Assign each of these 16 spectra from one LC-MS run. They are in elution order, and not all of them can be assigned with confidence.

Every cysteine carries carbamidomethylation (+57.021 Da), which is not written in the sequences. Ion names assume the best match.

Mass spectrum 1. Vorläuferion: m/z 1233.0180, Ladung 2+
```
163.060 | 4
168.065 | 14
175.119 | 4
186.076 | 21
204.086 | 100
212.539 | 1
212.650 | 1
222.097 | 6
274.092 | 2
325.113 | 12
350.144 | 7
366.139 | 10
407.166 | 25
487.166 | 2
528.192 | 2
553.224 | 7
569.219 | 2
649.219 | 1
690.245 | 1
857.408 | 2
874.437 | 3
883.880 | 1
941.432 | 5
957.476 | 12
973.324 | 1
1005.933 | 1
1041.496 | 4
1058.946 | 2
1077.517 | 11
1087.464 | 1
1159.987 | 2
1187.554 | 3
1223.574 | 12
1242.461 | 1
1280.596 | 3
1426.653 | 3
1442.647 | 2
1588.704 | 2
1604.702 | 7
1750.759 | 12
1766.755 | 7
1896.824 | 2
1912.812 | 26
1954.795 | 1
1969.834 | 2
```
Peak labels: none made
Candidate sequences: no peptide assigned

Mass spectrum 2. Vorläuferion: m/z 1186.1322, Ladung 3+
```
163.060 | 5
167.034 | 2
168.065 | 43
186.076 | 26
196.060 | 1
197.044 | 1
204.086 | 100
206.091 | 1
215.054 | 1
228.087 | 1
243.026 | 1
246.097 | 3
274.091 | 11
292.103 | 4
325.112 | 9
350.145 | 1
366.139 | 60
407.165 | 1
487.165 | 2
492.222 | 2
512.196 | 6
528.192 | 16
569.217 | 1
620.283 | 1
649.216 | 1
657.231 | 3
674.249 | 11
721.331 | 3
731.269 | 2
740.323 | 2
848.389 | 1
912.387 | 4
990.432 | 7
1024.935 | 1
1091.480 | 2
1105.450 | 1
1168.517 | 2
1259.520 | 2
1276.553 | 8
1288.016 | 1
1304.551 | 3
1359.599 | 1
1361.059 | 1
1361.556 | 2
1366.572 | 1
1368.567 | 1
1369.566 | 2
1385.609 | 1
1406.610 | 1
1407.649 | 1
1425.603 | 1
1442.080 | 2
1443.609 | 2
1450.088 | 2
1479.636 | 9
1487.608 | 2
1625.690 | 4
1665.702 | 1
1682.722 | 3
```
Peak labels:
mz,ion
168.065,oxonium HexNAc-2H2O
186.076,oxonium HexNAc-H2O
204.086,oxonium HexNAc
366.139,oxonium HexHexNAc
492.222,y4
512.196,oxonium HexHexNAcFuc
528.192,oxonium Hex2HexNAc
620.283,y6
721.331,y7
740.323,Y1^2+
990.432,y10
1091.480,y11
1276.553,Y0
1479.636,Y1
1625.690,Y1+Fuc
1682.722,Y2
Candidate sequences:
1) NATPGDTGAGCQK carrying about 2280 Da of N-glycan of unsettled composition | 90%

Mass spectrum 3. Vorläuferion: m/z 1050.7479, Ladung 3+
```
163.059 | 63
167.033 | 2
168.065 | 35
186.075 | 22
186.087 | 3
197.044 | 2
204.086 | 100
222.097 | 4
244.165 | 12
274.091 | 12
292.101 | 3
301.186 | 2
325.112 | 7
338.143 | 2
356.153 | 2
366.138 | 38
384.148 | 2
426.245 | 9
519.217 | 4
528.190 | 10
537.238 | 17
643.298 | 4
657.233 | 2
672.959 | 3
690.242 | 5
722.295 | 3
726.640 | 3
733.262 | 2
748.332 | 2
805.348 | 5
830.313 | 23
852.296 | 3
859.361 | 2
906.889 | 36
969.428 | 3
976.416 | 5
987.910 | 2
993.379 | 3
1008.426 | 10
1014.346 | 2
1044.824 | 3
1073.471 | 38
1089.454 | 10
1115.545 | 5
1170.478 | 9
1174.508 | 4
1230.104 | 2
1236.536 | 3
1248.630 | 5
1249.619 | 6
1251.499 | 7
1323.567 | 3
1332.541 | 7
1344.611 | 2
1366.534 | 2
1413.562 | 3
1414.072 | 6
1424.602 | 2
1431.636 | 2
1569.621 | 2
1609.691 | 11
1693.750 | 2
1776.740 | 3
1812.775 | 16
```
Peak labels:
mz,ion
168.065,oxonium HexNAc-2H2O
186.075,oxonium HexNAc-H2O
186.087,b2
204.086,oxonium HexNAc
244.165,y2
356.153,b4-H2O
366.138,oxonium HexHexNAc
519.217,b5-H2O
528.190,oxonium Hex2HexNAc
726.640,Y3^3+
733.262,PMCTQD internal
748.332,y6
805.348,Y0^2+
906.889,Y1^2+
976.416,y8
1008.426,Y2^2+
1073.471,y9
1089.454,Y3^2+
1170.478,Y4^2+
1236.536,y10
1251.499,b11
1323.567,y11
1366.534,b12
1424.602,y12
1609.691,Y0
1812.775,Y1
Candidate sequences:
1) NATSYPPMCTQDPK, glycosylated (about 1541 Da of glycan, composition uncertain) | 90%

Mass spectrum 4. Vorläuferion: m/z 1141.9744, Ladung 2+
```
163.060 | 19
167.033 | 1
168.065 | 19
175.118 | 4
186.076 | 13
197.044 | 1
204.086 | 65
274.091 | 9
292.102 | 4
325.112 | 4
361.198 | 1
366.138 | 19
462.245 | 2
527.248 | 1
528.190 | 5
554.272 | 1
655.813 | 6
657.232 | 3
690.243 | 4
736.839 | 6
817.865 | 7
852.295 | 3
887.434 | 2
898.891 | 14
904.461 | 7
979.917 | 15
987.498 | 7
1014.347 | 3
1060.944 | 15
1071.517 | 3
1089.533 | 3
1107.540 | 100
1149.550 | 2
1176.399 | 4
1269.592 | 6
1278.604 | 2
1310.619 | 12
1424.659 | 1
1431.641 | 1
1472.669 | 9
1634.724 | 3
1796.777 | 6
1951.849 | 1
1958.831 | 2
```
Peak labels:
mz,ion
168.065,oxonium HexNAc-2H2O
175.118,y1
186.076,oxonium HexNAc-H2O
204.086,oxonium HexNAc
361.198,y2
366.138,oxonium HexHexNAc
462.245,y3
527.248,b6-NH3
528.190,oxonium Hex2HexNAc
554.272,Y1^2+
655.813,Y2^2+
736.839,Y3^2+
817.865,Y4^2+
898.891,Y5^2+
904.461,Y0
1107.540,Y1
1310.619,Y2
1472.669,Y3
1634.724,Y4
1796.777,Y5
Candidate sequences:
1) GASNLTWR carrying about 1378 Da of N-glycan of unsettled composition | 90%

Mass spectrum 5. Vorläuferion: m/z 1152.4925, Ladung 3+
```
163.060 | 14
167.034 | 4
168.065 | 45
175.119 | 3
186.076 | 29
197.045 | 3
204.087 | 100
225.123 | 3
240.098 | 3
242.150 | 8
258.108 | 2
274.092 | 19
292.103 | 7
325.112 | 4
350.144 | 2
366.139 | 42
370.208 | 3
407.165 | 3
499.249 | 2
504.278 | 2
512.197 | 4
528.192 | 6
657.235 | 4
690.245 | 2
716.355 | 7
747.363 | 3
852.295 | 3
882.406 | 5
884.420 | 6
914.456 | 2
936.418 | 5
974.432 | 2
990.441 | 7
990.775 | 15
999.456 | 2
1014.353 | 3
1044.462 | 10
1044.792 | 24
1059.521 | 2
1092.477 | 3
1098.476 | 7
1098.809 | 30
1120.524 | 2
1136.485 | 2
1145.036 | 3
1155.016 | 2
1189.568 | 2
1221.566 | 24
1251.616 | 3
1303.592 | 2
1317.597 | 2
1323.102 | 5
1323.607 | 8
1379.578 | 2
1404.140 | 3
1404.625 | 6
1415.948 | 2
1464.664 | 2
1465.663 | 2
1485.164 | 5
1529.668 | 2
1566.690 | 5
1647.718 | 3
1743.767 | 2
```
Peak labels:
mz,ion
168.065,oxonium HexNAc-2H2O
175.119,y1
186.076,oxonium HexNAc-H2O
204.087,oxonium HexNAc
225.123,b2-NH3
240.098,QE-H2O internal
242.150,b2
258.108,QE internal
350.144,DHP internal
366.139,oxonium HexHexNAc
370.208,b3
499.249,b4
528.192,oxonium Hex2HexNAc
882.406,Y2^3+
914.456,b9
936.418,Y3^3+
990.441,y19-H2O^2+
999.456,y19^2+
1044.462,Y5^3+
1044.792,Y5^3+ isotope
1221.566,Y1^2+
1323.102,Y2^2+
1323.607,Y2^2+ isotope
1404.140,Y3^2+
1485.164,Y4^2+
Candidate sequences:
1) IQQESLGSAPLM[+15.9949]GDDHPNASR carrying about 1216 Da of N-glycan of unsettled composition | 90%

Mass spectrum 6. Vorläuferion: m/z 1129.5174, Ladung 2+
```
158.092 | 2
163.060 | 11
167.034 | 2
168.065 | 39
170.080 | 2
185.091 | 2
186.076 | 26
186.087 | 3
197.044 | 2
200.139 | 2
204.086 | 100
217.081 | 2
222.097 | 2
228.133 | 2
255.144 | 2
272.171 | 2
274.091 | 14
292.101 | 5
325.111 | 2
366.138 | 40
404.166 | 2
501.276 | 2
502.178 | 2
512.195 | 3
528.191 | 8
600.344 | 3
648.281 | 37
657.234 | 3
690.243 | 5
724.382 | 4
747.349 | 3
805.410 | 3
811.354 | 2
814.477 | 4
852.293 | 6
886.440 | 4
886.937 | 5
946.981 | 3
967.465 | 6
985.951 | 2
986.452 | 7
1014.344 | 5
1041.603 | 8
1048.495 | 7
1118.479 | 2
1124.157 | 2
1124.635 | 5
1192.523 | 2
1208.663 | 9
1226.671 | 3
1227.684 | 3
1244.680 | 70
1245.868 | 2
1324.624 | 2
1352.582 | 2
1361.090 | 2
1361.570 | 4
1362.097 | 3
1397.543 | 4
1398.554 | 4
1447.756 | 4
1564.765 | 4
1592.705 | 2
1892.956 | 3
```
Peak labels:
mz,ion
158.092,y1-NH3
168.065,oxonium HexNAc-2H2O
186.076,oxonium HexNAc-H2O
200.139,a2
204.086,oxonium HexNAc
228.133,b2
255.144,y2-NH3
272.171,y2
366.138,oxonium HexHexNAc
501.276,y5
528.191,oxonium Hex2HexNAc
600.344,y6
724.382,Y2^2+
805.410,Y3^2+
814.477,y8
886.440,Y4^2+
886.937,Y4^2+ isotope
967.465,Y5^2+
1041.603,Y0
1244.680,Y1
1447.756,Y2
Candidate sequences:
1) NITIVTGAPR with an N-glycan of about 1216 Da, composition not settled | 90%

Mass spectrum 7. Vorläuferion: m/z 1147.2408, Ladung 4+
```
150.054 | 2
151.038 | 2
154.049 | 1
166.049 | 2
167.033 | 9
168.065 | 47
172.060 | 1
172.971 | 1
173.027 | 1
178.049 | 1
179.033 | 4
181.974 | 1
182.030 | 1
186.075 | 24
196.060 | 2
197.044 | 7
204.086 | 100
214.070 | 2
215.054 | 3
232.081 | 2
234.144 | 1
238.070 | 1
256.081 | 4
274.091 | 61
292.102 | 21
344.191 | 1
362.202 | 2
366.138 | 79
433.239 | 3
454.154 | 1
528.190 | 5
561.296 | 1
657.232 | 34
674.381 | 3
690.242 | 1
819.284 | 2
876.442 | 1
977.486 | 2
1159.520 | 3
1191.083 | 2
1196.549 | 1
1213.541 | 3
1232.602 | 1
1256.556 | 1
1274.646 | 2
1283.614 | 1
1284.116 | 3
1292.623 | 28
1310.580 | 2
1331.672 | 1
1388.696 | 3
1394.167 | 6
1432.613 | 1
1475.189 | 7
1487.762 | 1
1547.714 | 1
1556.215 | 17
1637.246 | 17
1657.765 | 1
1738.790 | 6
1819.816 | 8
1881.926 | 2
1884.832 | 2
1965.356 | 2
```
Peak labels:
mz,ion
168.065,oxonium HexNAc-2H2O
186.075,oxonium HexNAc-H2O
204.086,oxonium HexNAc
234.144,y2
274.091,oxonium NeuAc-H2O
292.102,oxonium NeuAc
344.191,y3-H2O
362.202,y3
366.138,oxonium HexHexNAc
433.239,y4
528.190,oxonium Hex2HexNAc
561.296,y5
657.232,oxonium HexHexNAcNeuAc
674.381,y6
876.442,y8
977.486,y9
1191.083,Y0^2+
1274.646,y12
1292.623,Y1^2+
1331.672,y13
1388.696,y14
1394.167,Y2^2+
1475.189,Y3^2+
1487.762,y15
1556.215,Y4^2+
1637.246,Y5^2+
1881.926,y18
Candidate sequences:
1) NN[+2204.7724]ATVHEQVGGPSLTSDLQAQSK | 90%

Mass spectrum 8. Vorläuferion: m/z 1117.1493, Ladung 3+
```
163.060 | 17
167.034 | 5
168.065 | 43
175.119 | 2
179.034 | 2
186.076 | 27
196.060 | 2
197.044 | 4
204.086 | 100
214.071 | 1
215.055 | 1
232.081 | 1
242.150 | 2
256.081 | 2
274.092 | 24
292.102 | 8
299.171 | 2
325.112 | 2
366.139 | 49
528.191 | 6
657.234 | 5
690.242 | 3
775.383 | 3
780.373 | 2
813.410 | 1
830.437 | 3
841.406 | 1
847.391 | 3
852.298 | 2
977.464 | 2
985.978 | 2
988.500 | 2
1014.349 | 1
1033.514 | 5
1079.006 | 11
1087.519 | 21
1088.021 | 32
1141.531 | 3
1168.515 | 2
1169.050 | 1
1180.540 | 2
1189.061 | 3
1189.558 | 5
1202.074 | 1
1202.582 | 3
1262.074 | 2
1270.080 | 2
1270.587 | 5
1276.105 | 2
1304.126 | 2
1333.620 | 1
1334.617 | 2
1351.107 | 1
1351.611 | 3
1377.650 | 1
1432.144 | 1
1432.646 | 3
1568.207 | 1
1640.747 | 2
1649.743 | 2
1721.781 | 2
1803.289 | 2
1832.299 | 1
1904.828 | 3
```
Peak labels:
mz,ion
168.065,oxonium HexNAc-2H2O
186.076,oxonium HexNAc-H2O
204.086,oxonium HexNAc
242.150,b2
299.171,b3
366.139,oxonium HexHexNAc
528.191,oxonium Hex2HexNAc
813.410,y9-NH3
830.437,y9
985.978,Y0^2+
1087.519,Y1^2+
1088.021,Y1^2+ isotope
1141.531,b10
1189.061,Y2^2+
1189.558,Y2^2+ isotope
1270.080,Y3^2+
1270.587,Y3^2+ isotope
1351.107,Y4^2+
1351.611,Y4^2+ isotope
1377.650,b13-NH3
1432.144,Y5^2+
1432.646,Y5^2+ isotope
1649.743,b16-NH3
Candidate sequences:
1) LQGLENWGQDPGVSANASK with an N-glycan of about 1378 Da, composition not settled | 90%

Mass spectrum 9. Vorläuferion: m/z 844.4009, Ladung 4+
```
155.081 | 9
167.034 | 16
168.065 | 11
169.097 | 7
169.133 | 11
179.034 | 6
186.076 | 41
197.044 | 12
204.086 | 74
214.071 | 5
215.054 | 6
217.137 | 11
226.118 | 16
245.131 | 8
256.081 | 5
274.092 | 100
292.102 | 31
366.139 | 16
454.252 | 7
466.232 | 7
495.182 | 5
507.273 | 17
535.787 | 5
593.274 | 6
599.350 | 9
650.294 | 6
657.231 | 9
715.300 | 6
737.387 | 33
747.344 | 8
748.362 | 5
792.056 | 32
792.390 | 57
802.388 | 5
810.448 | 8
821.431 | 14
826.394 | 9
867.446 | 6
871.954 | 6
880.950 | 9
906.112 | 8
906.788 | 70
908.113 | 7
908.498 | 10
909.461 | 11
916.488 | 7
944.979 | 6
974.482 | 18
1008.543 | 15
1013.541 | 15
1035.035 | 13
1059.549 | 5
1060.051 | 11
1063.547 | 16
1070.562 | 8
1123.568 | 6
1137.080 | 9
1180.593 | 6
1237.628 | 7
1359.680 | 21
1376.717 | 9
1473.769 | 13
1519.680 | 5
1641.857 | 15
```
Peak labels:
mz,ion
155.081,GP internal
168.065,oxonium HexNAc-2H2O
169.097,PA internal
186.076,oxonium HexNAc-H2O
204.086,oxonium HexNAc
217.137,a2
245.131,b2
274.092,oxonium NeuAc-H2O
292.102,oxonium NeuAc
366.139,oxonium HexHexNAc
454.252,y8^2+
466.232,PPGVD internal
593.274,b5
650.294,b6
657.231,oxonium HexHexNAcNeuAc
737.387,y14^2+
747.344,b7
810.448,y7
821.431,y16^2+
871.954,y17^2+
906.788,Y0^3+
974.482,Y1^3+
1008.543,y9
1035.035,y21^2+
1063.547,y22^2+
1123.568,y10
1137.080,y23^2+
1180.593,y24^2+
1237.628,y25^2+
1359.680,y13-NH3
1376.717,y13
1473.769,y14
1641.857,y16
Candidate sequences:
1) IMNSFGPSAATPAPPGVDTPPPSRPEK + O-linked sugar of composition HexNAc1Hex1NeuAc1 (+656.228 Da) (site open) | 90%

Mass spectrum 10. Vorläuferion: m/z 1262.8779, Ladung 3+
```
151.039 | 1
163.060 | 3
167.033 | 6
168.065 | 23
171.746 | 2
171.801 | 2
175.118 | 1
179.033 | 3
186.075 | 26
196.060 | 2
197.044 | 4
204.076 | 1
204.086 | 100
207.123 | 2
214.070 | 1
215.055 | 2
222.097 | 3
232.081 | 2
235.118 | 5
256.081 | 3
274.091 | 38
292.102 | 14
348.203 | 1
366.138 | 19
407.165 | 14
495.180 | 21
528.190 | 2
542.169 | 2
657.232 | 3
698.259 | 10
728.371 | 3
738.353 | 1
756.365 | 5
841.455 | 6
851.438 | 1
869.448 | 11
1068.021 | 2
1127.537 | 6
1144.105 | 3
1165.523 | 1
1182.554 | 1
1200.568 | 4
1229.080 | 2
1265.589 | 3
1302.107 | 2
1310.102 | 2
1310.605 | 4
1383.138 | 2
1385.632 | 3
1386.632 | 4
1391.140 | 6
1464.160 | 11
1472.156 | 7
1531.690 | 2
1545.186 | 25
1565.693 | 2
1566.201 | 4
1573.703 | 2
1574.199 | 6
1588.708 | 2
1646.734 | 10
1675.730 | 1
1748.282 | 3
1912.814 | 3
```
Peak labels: none made
Candidate sequences: unassigned

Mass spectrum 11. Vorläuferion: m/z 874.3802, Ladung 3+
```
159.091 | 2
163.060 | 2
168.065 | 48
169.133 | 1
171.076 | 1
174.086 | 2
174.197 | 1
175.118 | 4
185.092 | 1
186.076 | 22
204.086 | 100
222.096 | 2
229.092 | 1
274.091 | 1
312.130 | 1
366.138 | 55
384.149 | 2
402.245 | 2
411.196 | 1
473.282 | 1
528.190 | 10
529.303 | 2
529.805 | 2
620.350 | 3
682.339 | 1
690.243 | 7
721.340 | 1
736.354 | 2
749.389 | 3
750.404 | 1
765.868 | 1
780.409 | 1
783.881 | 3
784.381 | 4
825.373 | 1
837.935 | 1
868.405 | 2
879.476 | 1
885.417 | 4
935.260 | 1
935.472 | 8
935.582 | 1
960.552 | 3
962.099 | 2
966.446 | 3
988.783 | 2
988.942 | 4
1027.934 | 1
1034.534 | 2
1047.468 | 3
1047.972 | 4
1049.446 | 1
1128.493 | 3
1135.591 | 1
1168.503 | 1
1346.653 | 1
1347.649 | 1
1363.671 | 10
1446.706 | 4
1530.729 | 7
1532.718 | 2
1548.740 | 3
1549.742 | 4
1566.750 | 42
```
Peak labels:
mz,ion
159.091,immonium W
168.065,oxonium HexNAc-2H2O
175.118,y1
186.076,oxonium HexNAc-H2O
204.086,oxonium HexNAc
229.092,b2
312.130,b3-H2O
366.138,oxonium HexHexNAc
402.245,y3
411.196,b4-H2O
473.282,y4
528.190,oxonium Hex2HexNAc
620.350,y5
682.339,Y0^2+
749.389,y6
783.881,Y1^2+
784.381,Y1^2+ isotope
885.417,Y2^2+
935.472,y7
966.446,Y3^2+
1034.534,y8
1047.468,Y4^2+
1047.972,Y4^2+ isotope
1128.493,Y5^2+
1135.591,y9
1363.671,Y0
1566.750,Y1
Candidate sequences:
1) N[+1257.4494]NTVWEFANIR | 90%

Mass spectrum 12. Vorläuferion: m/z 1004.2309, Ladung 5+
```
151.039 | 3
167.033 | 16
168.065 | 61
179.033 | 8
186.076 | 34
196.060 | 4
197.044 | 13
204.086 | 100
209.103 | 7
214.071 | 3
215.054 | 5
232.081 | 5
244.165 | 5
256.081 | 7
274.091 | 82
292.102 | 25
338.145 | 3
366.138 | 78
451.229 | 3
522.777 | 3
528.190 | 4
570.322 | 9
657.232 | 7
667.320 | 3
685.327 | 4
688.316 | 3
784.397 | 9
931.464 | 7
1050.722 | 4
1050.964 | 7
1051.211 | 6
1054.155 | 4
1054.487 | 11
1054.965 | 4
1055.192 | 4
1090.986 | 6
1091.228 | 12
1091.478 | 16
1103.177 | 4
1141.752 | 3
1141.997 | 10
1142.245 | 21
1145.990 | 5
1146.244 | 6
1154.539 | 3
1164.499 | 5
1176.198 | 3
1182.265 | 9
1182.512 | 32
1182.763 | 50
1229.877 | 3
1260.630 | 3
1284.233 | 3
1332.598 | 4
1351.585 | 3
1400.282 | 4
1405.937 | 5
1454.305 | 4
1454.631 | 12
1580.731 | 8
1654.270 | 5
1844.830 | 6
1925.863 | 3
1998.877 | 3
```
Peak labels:
mz,ion
168.065,oxonium HexNAc-2H2O
186.076,oxonium HexNAc-H2O
204.086,oxonium HexNAc
209.103,b2
274.091,oxonium NeuAc-H2O
292.102,oxonium NeuAc
338.145,b3
366.138,oxonium HexHexNAc
451.229,b4
522.777,b9^2+
528.190,oxonium Hex2HexNAc
657.232,oxonium HexHexNAcNeuAc
667.320,b6-H2O
685.327,b6
688.316,y6
784.397,b7
931.464,b8
1054.155,Y1^3+
1054.487,Y1^3+ isotope
1154.539,y10
1229.877,Y4^3+
1260.630,b11
1580.731,Y1^2+
Candidate sequences:
1) HAELSFVFLTDGVTGNDSLHESAHSMR with an N-glycan of about 2060 Da, composition not settled | 90%

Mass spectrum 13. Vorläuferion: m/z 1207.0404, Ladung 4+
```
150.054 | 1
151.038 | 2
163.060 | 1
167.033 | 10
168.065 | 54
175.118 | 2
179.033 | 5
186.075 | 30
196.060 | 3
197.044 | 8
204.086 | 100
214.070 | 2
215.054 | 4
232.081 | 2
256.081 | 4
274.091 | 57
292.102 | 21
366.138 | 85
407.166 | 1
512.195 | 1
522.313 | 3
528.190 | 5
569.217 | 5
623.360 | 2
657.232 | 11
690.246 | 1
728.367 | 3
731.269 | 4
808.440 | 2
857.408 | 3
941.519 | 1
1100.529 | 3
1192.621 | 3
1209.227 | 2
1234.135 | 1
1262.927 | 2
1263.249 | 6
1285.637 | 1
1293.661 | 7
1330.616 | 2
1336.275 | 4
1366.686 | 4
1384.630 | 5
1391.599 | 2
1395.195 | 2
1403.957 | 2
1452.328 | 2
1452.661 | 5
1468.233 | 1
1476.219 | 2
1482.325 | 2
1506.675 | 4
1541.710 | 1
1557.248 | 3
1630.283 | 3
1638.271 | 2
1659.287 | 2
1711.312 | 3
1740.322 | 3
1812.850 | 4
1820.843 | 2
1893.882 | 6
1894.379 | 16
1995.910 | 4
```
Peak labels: none made
Candidate sequences: unidentified

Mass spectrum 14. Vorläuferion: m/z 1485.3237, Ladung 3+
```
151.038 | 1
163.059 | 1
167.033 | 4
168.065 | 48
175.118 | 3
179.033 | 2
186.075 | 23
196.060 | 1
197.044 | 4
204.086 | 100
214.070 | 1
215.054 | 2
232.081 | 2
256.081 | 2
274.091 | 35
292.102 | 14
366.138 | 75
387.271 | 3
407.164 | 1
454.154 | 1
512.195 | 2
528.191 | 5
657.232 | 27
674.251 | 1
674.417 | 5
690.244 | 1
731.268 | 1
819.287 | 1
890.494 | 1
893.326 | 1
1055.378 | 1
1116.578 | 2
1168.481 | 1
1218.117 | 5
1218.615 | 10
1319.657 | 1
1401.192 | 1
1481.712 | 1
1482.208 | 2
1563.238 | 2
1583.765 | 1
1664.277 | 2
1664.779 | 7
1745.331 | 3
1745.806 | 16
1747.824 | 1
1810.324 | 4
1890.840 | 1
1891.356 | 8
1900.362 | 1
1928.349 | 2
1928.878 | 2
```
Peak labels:
mz,ion
168.065,oxonium HexNAc-2H2O
175.118,y1
186.075,oxonium HexNAc-H2O
204.086,oxonium HexNAc
274.091,oxonium NeuAc-H2O
292.102,oxonium NeuAc
366.138,oxonium HexHexNAc
387.271,y3
512.195,oxonium HexHexNAcFuc
528.191,oxonium Hex2HexNAc
657.232,oxonium HexHexNAcNeuAc
674.417,y6
890.494,y8
1116.578,Y0^2+
1218.117,Y1^2+
1218.615,Y1^2+ isotope
1319.657,Y2^2+
1481.712,Y4^2+
1482.208,Y4^2+ isotope
Candidate sequences:
1) LDAPTNLQFVN[+2221.7878]ETDSTVLVR | 90%

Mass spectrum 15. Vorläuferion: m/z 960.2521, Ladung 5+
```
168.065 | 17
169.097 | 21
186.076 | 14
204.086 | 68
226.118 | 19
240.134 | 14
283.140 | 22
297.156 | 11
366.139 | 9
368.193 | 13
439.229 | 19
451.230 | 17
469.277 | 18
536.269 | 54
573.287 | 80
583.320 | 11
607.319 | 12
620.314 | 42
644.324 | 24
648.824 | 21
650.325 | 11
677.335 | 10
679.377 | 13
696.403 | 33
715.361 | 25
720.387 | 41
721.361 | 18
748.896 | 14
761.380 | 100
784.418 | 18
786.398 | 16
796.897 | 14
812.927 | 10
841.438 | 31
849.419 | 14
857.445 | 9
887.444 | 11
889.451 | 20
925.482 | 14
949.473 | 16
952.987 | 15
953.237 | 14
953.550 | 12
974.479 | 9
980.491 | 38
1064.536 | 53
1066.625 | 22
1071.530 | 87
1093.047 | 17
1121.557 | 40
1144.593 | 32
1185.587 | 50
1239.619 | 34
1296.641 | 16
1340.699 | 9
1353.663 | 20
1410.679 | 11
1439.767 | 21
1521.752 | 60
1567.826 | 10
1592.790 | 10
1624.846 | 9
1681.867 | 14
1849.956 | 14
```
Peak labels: none made
Candidate sequences: no confident match

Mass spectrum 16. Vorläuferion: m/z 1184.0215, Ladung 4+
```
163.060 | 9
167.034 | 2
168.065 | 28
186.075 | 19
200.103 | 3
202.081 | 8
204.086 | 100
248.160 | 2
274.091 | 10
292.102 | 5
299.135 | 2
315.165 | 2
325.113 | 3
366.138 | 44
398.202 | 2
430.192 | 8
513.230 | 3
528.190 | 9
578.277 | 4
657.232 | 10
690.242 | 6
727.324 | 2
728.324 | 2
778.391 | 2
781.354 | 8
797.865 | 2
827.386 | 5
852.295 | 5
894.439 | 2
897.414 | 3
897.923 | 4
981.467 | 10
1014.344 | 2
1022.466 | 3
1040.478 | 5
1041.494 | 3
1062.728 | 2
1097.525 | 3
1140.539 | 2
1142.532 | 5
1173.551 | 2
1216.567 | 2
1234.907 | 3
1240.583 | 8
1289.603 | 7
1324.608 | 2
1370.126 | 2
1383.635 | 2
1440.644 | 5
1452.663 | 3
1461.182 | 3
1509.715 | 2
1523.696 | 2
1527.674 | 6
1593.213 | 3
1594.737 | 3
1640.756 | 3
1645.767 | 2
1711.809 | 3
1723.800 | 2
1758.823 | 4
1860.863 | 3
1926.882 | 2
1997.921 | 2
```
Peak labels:
mz,ion
168.065,oxonium HexNAc-2H2O
186.075,oxonium HexNAc-H2O
200.103,AQ internal
202.081,b2
204.086,oxonium HexNAc
248.160,y2
299.135,PSN internal
315.165,b3
366.138,oxonium HexHexNAc
398.202,PSNV internal
430.192,b4
513.230,PSNVD internal
528.190,oxonium Hex2HexNAc
578.277,y5
728.324,b7
778.391,y7
827.386,b8
897.923,y17^2+
1142.532,b11
1240.583,Y1^3+
1289.603,b12
1324.608,y12
1452.663,b13
1523.696,b14
1593.213,y30-NH3^2+
1594.737,b15
1723.800,y16
1758.823,Y0^2+
Candidate sequences:
1) SNLDPSNVDSLFYAAQASQALSGCEISISNETK plus an N-glycan near 1216 Da; its composition is open | 90%

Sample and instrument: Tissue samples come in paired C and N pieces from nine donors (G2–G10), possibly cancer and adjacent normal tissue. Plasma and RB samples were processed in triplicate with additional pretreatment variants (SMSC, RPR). Peptides were generated by digestion with trypsin. Frag. method: HCD.